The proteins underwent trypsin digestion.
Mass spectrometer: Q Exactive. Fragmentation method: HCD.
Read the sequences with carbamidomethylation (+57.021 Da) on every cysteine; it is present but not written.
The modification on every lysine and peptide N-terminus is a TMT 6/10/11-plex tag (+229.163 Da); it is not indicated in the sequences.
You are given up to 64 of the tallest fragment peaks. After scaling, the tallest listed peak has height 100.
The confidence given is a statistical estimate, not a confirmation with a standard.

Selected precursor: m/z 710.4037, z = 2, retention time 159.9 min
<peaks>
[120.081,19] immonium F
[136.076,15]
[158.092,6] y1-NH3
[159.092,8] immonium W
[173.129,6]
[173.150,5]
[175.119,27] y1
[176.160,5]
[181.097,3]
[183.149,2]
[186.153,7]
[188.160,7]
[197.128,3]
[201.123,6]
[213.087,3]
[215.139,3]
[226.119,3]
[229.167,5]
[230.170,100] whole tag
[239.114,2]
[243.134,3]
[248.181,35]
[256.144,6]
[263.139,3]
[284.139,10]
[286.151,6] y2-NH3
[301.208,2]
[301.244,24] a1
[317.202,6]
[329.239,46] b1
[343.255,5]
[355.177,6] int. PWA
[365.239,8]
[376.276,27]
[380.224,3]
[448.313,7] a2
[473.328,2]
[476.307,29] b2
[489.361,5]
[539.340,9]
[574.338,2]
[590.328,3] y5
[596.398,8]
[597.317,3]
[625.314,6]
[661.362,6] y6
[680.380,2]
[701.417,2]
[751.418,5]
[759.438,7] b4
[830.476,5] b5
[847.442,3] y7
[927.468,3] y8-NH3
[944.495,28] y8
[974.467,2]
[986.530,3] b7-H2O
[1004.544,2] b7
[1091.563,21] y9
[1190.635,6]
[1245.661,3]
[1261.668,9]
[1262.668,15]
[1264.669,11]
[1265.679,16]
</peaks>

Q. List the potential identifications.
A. VFPWASSLQR - 99%

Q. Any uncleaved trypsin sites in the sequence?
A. No, none.

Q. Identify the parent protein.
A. Ras-responsive element-binding protein 1 (RREB1, Q92766), residues 1254 to 1263.

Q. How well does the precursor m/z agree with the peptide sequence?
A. The theoretical m/z is 710.4009, which gives an error of +3.9 ppm.

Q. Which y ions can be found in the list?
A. y1, y5, y6, y7, y8 and y9.